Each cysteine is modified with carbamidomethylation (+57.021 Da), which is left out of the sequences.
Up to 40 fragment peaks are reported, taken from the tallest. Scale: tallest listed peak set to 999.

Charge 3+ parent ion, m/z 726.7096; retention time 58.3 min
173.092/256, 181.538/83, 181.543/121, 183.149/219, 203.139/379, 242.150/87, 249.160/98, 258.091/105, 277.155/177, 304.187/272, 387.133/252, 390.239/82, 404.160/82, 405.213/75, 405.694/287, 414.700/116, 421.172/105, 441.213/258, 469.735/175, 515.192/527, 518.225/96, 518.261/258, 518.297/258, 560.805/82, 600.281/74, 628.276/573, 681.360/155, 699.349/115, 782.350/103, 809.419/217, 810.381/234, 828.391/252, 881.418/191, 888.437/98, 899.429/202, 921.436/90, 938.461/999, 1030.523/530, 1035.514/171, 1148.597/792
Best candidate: YLLQYQEPIPCEQLVTAL (confidence 99%)
Molecular formula: C100H156N22O30S
Monoisotopic mass: 2177.1078 Da
Mass error: -0.4 ppm
Intensity explained: 68%
Cleavages seen: 10 of 17
Protein: Proteasome subunit alpha type-4 (PSMA4, P25789)
Location: 97-114
Observed mass: 2177.107 Da
Termini: one end was not made by the enzyme
Interpreted peaks: 203.14 [y2], 304.19 [y3], 1030.52 [y9], 277.16 [b2], 390.24 [b3], 518.30 [b4], 681.36 [b5], 809.42 [b6], 938.46 [b7], 1035.51 [b8], 1148.60 [b9], 921.44 [b7-NH3], 249.16 [a2], 173.09 [TA internal], 242.15 [LQ internal], 258.09 [PC internal], 387.13 [PCE internal], 405.21 [LQY internal], 421.17 [YQE internal], 515.19 [PCEQ internal], 518.23 [YQEP internal], 628.28 [PCEQL internal]

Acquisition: Sample organism: Homo sapiens. In situ photo-crosslinking (SDA, UV) of HCT116 cells with a tagged proteasome subunit, followed by pull-down and crosslinking mass spectrometry to map proteasome interactions. These runs are size-exclusion fractions of enriched crosslinked peptides from the 26S proteasome, measured with a BoxCar method. The sample: treatment: in situ SDA crosslinking with UV; fraction: SEC fraction 6. Proteins were proteolysed with trypsin. The measurements were made on Orbitrap Eclipse.